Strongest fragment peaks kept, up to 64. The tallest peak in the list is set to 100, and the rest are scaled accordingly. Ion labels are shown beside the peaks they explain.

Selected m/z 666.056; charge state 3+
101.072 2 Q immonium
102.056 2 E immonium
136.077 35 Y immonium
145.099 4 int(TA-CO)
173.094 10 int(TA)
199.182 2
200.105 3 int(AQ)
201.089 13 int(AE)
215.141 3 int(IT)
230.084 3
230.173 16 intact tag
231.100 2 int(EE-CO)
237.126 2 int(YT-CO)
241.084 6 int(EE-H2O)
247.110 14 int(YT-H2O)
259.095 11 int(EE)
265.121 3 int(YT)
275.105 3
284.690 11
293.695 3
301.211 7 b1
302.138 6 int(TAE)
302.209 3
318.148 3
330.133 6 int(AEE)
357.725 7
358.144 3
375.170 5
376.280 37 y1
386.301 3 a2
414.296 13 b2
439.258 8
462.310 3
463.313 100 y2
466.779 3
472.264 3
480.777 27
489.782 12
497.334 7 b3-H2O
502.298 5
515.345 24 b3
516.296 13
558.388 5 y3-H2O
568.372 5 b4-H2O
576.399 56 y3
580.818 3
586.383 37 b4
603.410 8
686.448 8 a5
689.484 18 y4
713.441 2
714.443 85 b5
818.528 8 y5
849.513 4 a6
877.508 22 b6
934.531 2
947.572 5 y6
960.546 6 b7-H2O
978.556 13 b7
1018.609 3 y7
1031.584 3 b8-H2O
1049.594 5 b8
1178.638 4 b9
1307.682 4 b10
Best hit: [+229.1629]-AITAQYTAEELISK[+229.1629]
Conf.: 0.99
Elemental formula: C84[13C]8H152N18[15N]2O28 | Intensity explained: 82% | Organism: Desulfitobacterium hafniense | Precursor neutral mass: 1995.146 Da

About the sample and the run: Material from Desulfitobacterium hafniense DCB-2 was analysed. Sample conditions: strain: DCB-2; material: cells; extract: OFF-Gel peptide fraction; fraction: 02. Digestion of the proteins employed trypsin. MS instrument: Orbitrap Fusion Lumos | fragmentation: HCD.